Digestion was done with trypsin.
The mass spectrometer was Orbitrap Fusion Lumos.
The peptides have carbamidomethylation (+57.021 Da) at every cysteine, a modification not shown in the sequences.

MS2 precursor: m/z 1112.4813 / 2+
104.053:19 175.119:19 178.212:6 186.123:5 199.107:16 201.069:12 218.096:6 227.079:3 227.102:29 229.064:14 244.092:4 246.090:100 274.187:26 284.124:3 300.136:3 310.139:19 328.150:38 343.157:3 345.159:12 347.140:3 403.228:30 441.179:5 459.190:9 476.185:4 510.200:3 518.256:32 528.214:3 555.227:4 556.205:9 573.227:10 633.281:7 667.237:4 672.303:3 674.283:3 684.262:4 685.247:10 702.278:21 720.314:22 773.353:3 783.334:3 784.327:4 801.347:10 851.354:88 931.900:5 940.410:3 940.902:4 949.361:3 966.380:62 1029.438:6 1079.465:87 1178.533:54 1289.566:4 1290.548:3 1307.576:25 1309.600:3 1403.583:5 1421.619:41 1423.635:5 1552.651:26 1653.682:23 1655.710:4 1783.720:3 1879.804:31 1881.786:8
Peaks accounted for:
  175.12 y1
  274.19 y2
  403.23 y3
  518.26 y4
  633.28 y5
  720.31 y6
  851.35 y7
  966.38 y8
  1079.47 y9
  1178.53 y10
  1307.58 y11
  1421.62 y12
  1552.65 y13
  1879.80 y16
  940.41 y16^2
  246.09 b2
  345.16 b3
  672.30 b6
  949.36 y8-NH3
  1289.57 y11-H2O
  1290.55 y11-NH3
  931.90 y16-NH3^2
  229.06 b2-NH3
  218.10 a2
  199.11 internal PE-CO
  227.10 internal PE
  244.09 internal NE
  310.14 internal PET-H2O
  328.15 internal PET
  347.14 internal TMN
  459.19 internal PETM
  702.28 internal PETMNE
  104.05 immonium M
Candidate: MNVPETMNEVLDMSDDEVR (confident, 99%)
Modified residues: none
Precursor mass error: -0.6 ppm
Share of listed intensity explained: 84%
Cleavages seen: 15 of 18
Order not shown by the fragments: M1-N2, P4-T6